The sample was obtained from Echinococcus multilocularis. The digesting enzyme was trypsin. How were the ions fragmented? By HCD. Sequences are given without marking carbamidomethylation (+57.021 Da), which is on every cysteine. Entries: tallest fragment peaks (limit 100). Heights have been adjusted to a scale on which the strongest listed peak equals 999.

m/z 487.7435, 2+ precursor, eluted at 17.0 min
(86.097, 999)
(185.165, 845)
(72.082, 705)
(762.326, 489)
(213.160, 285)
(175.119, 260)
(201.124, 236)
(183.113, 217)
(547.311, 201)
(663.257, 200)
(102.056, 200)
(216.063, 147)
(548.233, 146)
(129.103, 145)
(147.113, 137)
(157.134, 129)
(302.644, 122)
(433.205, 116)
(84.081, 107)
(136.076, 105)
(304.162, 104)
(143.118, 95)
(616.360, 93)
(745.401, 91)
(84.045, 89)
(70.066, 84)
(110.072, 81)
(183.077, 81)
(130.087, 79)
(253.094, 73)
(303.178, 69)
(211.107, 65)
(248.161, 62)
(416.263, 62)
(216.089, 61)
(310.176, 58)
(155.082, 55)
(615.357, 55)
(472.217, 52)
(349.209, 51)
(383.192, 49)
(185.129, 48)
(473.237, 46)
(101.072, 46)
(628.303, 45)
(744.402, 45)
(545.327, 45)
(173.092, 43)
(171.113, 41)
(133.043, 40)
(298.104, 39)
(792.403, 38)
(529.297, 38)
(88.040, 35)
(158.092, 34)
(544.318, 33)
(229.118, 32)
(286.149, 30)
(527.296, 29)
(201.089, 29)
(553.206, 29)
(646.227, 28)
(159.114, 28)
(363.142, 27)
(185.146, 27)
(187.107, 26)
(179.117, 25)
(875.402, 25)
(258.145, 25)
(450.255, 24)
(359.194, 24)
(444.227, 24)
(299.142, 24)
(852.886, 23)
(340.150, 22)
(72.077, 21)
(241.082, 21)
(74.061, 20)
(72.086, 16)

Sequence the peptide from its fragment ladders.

For precursor m/z 487.7435 and charge 2+: neutral mass 973.472 Da.

From the C-terminus, the y series, with water plus one proton (19.018) as its origin:
y1 175.119: +156.101 = R
y2 304.162: +129.043 = E
y3 433.205: +129.043 = E
y4 548.233: +115.028 = D
y5 663.257: +115.024 = D
y6 762.326: +99.069 = V
y7 875.402: +113.076 = L/I
MH+ - last y ion: 99.08 = V

It matches VIVDDEER, which is 973.472 Da by calculation. The steps do not tell L from I, so the letters chosen there are not shown by the ladders.

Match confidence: very high
Fragment annotation:
ion	m/z
imm. V	72.082
imm. E-18	84.045
imm. L/I	86.097
imm. D	88.040
imm. E	102.056
y1-17	158.092
y1	175.119
a2	185.165
b2	213.160
y2-18	286.149
y2	304.162
y3	433.205
y4	548.233
y5-17	646.227
y5	663.257
y6	762.326
y7	875.402
Probable second peptide in the scan: EVEAQLQR/2 at m/z 486.76, with b2 229.118, y2 303.178, y3 416.263, y4 544.318, y5 615.357, y6 744.402